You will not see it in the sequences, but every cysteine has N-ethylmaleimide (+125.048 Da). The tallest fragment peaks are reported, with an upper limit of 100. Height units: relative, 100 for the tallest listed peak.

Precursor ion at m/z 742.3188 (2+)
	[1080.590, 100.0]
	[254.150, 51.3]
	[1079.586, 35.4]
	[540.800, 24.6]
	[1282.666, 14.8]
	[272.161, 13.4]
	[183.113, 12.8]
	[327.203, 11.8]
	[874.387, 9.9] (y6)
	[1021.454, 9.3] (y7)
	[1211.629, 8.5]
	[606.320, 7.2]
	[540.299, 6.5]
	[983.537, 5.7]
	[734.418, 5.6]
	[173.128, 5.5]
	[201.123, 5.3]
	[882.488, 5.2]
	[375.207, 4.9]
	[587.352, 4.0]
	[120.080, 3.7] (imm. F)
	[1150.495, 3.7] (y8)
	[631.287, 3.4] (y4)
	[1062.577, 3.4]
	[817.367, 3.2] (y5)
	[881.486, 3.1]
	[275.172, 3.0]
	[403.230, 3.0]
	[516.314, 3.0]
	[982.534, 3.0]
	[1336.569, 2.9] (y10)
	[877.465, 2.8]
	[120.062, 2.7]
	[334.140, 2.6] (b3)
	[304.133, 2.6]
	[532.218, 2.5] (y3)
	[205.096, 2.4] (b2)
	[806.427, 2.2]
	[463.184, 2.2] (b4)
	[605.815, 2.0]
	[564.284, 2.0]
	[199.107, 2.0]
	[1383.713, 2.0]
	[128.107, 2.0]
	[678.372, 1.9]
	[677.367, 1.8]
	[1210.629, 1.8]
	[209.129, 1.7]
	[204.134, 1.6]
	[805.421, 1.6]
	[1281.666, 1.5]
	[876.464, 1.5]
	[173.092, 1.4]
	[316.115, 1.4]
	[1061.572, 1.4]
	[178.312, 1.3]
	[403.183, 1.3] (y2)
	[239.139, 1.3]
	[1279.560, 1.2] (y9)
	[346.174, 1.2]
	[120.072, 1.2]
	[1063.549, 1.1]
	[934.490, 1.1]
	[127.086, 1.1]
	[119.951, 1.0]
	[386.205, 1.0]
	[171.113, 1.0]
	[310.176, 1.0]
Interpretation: FGEEFGWVECR (prob. 90%)
Mods: only the fixed ones
Molecular formula: C68H90N16O20S
Calculated monoisotopic mass: 1482.6238 Da
Mass error: -0.5 ppm
Matched intensity: 11%
Measured neutral mass: 1482.623 Da
Probable second peptide in the scan: VTAMPTFFAIQAGK [z=2] - 201.12: b2; 204.13: y2; 272.16: b3; 275.17: y3; 403.23: y4; 516.31: y5; 587.35: y6; 734.42: y7; 881.49: y8; 982.53: y9; 1079.59: y10; 1210.63: y11; 1281.67: y12

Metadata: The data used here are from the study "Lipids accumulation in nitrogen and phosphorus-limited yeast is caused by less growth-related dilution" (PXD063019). Organisms in this study: Yarrowia lipolytica and Rhodotorula toruloides. Experimental condition: strain: IFO0880; material: cells; method: label-free data-dependent acquisition, Orbitrap Fusion Lumos. Enzyme used for proteolysis: trypsin. The fragmentation method was HCD.